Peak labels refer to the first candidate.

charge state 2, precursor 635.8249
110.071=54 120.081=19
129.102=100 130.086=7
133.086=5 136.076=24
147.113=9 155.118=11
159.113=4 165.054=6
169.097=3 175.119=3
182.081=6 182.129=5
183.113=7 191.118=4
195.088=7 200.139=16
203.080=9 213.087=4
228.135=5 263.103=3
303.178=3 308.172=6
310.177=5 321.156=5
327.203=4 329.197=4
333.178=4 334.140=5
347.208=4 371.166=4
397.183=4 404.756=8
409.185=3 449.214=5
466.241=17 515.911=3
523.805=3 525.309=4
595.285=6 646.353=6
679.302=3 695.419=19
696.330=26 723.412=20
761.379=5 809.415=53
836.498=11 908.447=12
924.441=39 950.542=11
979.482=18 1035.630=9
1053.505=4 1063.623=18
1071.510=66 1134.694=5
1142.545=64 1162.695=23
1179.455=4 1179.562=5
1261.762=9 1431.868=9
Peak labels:
  182.081 y1
  466.241 y3
  595.285 y4
  696.330 y5
  809.415 y6
  924.441 y7
  1071.510 y8
  1142.545 y9
  200.139 b2
  347.208 b3
  321.156 y2-NH3
  449.214 y3-NH3
  679.302 y5-NH3
  1053.505 y8-H2O
  182.129 b2-H2O
  183.113 b2-NH3
  329.197 b3-H2O
  263.103 internal FD
  334.140 internal AFD
  120.081 Imm-F
  136.076 Imm-Y
Candidate sequences:
  KAFDLTEQRY | very high
PTMs: none
Theoretical neutral mass: 1269.6354 Da
Bonds covered: 8 of 9
Precursor neutral mass: 1269.635 Da
Residues the ladder does not order: Q8-R9

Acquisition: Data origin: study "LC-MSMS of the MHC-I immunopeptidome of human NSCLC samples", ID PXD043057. The biological material was derived from Homo sapiens. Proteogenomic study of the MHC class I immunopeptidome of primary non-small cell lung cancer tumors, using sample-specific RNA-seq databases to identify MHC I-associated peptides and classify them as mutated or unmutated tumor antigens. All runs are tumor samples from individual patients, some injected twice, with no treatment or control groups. No digest: the peptides were measured without adding a protease. The mass spectrometer was orbitrap.